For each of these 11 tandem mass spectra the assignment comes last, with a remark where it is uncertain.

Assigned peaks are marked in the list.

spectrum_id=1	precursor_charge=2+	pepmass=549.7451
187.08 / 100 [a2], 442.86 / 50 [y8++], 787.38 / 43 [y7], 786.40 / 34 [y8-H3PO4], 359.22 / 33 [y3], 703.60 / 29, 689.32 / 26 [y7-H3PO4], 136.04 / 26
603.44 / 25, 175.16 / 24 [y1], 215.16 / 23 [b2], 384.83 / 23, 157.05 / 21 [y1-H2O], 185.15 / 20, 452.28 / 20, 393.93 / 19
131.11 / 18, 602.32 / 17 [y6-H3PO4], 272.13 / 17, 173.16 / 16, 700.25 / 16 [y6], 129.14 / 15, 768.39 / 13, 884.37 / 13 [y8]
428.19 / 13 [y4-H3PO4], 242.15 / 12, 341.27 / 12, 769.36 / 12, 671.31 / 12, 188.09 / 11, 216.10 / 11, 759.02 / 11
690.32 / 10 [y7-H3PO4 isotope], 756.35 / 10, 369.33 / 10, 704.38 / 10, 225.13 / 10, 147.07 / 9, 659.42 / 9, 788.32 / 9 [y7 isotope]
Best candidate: TLPSSSS[Phospho]PSR
Assignment confidence: fairly high
Other possibilities: TLPSSSSPS[Phospho]R [very low]
The peaks do not settle the modification site.

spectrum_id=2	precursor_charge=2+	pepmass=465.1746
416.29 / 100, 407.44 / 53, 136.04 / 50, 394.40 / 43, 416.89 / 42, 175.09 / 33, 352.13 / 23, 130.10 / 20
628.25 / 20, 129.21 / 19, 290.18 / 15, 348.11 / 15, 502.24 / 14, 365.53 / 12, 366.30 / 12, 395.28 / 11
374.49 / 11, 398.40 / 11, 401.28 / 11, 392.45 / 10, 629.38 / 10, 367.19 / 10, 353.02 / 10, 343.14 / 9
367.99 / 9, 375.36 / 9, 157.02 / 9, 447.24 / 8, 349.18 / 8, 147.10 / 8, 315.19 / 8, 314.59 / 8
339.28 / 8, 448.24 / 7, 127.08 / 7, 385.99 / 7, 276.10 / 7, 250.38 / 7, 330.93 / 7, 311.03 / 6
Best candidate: unknown

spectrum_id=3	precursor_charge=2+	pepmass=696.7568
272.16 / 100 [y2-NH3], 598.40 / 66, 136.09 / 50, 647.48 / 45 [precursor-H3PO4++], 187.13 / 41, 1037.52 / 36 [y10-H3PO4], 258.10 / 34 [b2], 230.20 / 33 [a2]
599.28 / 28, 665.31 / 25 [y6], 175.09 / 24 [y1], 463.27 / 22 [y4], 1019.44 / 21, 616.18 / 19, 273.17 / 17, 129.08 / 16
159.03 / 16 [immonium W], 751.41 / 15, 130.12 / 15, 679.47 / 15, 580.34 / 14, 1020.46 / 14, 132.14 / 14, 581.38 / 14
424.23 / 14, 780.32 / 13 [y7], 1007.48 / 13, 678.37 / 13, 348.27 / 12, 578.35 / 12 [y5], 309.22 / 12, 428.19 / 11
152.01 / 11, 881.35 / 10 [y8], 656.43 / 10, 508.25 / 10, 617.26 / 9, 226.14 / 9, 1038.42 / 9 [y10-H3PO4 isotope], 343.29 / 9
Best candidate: AWS[Phospho]STDSDSSNR
Assignment confidence: low
Other possibilities: AWSS[Phospho]TDSDSSNR [low]
The peaks do not settle the modification site.

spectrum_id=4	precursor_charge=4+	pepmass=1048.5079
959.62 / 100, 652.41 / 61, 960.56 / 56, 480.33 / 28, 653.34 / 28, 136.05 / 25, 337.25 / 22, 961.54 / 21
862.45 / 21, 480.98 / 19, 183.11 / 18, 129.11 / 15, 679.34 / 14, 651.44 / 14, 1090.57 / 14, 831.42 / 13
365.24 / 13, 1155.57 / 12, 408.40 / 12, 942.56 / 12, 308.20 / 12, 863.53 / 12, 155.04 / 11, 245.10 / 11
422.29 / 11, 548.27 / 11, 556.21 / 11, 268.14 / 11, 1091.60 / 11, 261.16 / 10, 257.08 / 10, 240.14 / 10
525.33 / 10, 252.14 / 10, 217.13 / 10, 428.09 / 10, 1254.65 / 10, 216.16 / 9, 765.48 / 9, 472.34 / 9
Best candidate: not identified

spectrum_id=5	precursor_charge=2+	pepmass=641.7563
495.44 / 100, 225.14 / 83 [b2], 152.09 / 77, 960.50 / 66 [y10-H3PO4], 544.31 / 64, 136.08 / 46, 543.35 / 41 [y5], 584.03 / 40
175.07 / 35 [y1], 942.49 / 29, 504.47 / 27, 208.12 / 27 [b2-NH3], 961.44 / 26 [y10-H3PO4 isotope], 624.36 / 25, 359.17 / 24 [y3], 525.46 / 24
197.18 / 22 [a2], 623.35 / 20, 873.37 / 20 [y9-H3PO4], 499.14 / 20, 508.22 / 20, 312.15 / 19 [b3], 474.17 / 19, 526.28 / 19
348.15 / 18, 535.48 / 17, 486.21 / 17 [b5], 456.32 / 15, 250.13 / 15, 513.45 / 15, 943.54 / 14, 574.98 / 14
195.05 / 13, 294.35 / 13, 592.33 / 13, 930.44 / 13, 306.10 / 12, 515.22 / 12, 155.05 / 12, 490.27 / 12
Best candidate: SHSSSSS[Phospho]PSPSR
Assignment confidence: low
Other possibilities: SHSSSS[Phospho]SPSPSR [very low]; SHSS[Phospho]SSSPSPSR [very low]; SHSSSSSPS[Phospho]PSR [very low]
The peaks do not settle the modification site.

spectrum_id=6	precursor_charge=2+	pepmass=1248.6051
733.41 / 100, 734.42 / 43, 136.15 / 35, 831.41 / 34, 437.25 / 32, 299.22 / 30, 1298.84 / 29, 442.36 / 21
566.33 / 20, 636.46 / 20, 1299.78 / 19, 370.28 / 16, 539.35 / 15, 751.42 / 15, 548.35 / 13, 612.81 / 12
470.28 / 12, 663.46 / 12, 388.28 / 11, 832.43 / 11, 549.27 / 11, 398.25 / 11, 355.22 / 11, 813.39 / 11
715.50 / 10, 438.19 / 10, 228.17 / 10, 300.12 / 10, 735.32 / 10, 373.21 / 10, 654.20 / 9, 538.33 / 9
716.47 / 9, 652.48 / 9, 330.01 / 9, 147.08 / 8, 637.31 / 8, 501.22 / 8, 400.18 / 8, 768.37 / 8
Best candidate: unidentified

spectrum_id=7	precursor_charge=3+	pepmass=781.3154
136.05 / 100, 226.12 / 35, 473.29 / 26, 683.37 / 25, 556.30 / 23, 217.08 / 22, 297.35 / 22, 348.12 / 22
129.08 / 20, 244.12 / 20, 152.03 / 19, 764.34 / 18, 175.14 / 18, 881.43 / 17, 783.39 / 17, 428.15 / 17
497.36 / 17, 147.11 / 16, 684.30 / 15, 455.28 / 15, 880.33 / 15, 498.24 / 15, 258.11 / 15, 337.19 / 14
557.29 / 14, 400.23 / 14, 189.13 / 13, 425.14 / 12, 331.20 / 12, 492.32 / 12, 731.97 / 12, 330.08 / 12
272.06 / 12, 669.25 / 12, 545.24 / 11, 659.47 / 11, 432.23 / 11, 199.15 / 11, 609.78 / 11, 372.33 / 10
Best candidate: no peptide assigned

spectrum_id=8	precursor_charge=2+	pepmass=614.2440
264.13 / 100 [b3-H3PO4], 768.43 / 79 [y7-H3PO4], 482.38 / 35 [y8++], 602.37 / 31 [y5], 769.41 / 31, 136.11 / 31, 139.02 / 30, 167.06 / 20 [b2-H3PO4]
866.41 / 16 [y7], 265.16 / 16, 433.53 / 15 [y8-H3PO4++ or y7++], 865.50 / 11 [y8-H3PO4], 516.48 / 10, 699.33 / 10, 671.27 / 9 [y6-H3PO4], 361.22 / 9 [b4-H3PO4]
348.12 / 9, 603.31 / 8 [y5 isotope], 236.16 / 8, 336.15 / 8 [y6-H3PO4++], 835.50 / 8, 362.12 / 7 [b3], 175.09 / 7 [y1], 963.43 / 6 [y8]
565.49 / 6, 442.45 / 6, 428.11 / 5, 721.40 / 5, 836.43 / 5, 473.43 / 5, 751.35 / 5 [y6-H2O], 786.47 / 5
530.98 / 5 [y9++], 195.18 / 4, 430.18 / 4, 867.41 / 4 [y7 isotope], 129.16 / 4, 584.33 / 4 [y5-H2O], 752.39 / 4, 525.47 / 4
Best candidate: S[Phospho]PPPS[Phospho]PTTQR
Assignment confidence: fairly high
Other possibilities: nothing close

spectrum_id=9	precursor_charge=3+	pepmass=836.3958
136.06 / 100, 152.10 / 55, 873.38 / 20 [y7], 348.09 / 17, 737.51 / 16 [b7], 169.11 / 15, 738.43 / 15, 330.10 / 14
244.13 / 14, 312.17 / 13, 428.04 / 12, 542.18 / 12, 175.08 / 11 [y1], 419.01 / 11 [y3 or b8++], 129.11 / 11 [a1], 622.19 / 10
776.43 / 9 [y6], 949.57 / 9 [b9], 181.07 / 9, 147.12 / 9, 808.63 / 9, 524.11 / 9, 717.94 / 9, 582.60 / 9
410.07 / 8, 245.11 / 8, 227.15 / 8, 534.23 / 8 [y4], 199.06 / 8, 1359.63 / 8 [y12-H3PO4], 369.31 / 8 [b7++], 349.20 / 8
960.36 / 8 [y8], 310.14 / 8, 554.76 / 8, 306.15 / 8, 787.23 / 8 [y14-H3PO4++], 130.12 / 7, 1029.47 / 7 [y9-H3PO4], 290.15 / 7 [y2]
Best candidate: RPTPATLVLTSDQS[Phospho]SPEIDEDR
Assignment confidence: very low
Other possibilities: RPTPATLVLTSDQSS[Phospho]PEIDEDR [very low]; RPTPATLVLTS[Phospho]DQSSPEIDEDR [very low]; RPTPATLVLT[Phospho]SDQSSPEIDEDR [very low]
The peaks do not settle the modification site.

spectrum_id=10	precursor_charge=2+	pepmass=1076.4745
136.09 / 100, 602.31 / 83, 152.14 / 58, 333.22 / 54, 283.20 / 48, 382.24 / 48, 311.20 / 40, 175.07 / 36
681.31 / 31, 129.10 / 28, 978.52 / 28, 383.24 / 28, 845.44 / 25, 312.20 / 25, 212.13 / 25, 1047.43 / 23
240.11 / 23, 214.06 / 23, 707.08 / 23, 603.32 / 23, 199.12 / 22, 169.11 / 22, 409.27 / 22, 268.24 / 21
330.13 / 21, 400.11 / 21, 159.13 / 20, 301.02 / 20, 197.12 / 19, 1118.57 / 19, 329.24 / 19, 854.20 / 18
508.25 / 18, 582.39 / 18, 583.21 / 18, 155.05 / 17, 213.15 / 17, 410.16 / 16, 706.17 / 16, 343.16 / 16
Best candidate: not identified

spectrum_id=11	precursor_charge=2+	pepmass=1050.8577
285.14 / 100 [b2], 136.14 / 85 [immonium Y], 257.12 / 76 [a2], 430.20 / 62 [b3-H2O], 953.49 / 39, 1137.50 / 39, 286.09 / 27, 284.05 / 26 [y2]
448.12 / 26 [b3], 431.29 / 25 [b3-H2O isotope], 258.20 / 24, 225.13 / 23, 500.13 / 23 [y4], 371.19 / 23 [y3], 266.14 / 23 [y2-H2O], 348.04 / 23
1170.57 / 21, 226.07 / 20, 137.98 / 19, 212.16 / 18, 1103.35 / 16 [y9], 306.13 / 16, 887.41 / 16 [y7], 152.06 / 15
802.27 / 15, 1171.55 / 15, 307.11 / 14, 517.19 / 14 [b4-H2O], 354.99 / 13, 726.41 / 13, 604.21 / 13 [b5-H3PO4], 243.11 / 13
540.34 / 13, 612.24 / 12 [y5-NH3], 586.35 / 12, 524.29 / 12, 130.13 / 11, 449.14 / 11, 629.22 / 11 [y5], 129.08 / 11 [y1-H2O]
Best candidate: HFYSS[Phospho]S[Phospho]ESEEEEESHK
Assignment confidence: low
Other possibilities: HFYS[Phospho]SS[Phospho]ESEEEEESHK [very low]; HFYS[Phospho]S[Phospho]SESEEEEESHK [very low]; HFYSS[Phospho]SES[Phospho]EEEEESHK [very low]
The peaks do not settle the modification site.

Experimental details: The origin of the sample is Mus musculus. For these measurements the instrument was Orbitrap Fusion Lumos. Fragment masses are of low resolution, good to about 0.5 m/z.